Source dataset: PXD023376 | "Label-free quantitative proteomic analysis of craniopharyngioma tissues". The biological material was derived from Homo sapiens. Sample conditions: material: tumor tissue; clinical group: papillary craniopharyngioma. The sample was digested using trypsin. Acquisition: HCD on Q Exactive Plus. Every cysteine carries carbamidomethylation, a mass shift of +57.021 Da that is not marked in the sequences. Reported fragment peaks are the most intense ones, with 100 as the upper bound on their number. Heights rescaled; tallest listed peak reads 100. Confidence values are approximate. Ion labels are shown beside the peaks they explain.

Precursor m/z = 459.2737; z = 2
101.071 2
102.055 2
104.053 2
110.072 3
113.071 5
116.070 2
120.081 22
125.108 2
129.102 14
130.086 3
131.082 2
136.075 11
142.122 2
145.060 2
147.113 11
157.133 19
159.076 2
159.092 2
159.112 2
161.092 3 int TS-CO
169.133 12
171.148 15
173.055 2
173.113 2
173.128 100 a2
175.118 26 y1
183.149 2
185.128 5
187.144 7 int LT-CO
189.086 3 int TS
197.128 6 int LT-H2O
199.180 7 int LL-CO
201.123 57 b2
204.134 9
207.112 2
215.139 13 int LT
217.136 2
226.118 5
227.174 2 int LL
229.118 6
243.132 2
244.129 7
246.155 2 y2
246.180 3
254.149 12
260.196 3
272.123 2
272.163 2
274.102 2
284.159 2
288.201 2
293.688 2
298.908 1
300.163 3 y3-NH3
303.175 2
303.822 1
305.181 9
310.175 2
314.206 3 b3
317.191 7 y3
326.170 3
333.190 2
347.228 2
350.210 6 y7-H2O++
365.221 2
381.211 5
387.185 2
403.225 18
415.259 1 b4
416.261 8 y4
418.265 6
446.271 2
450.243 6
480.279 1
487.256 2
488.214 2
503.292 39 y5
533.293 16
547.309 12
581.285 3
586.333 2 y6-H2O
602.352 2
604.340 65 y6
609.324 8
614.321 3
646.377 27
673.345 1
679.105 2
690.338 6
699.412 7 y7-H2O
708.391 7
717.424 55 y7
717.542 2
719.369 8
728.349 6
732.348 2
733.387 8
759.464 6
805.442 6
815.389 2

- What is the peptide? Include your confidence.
  SLLTSVAAR [secure]

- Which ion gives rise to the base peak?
  m/z 173.128 = a2; the first 2 residues (SL), charge 1+, minus CO.

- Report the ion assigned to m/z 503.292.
  Assignment for m/z 503.292: y5, i.e. the last 5 residues (SVAAR), charge 1+.

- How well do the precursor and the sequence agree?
  Theoretical m/z 459.2744; mass error -1.5 ppm.